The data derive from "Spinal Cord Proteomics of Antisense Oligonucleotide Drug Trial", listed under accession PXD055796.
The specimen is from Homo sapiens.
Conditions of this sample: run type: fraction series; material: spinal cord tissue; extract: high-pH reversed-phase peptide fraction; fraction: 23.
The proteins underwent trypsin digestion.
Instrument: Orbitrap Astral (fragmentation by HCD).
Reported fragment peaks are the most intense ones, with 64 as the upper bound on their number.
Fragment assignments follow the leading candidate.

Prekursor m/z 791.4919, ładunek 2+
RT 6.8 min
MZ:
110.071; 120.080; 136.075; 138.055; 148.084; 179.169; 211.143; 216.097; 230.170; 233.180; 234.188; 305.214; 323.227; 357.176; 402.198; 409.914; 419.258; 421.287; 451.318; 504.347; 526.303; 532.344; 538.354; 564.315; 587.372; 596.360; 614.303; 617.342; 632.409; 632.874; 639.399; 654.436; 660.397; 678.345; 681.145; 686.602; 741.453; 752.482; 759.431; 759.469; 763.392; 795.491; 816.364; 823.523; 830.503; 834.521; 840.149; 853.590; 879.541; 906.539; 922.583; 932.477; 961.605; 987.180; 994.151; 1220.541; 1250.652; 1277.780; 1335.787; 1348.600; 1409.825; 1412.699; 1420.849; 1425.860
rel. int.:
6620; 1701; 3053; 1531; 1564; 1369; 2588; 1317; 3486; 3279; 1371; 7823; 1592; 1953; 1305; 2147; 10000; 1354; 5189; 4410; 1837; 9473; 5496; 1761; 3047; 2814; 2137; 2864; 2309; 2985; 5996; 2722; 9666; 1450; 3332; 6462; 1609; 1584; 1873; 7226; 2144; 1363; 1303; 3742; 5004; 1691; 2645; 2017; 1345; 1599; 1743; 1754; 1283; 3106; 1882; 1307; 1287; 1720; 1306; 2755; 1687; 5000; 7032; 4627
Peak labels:
451.318: y1
538.354: y2
639.399: y3
752.482: y4
823.523: y5
922.583: y6
419.258: b1
532.344: b2
660.397: b3
759.469: b4
830.503: b5
741.453: b4-H2O
504.347: a2
632.409: a3
305.214: cleaved tag
Sequence: (+304.21)-NLQVALTSK(+304.21)
Confidence: 99%
Also possible: none found
Mods: a TMTpro tag on the N-terminus and a TMTpro tag on K9 | Molecular formula: C58[13C]14H126N14[15N]4O20 | Precursor error: -3.4 ppm | Explained intensity: 41% | Protein match: Collagen alpha-3(VI) chain (COL6A3, P12111)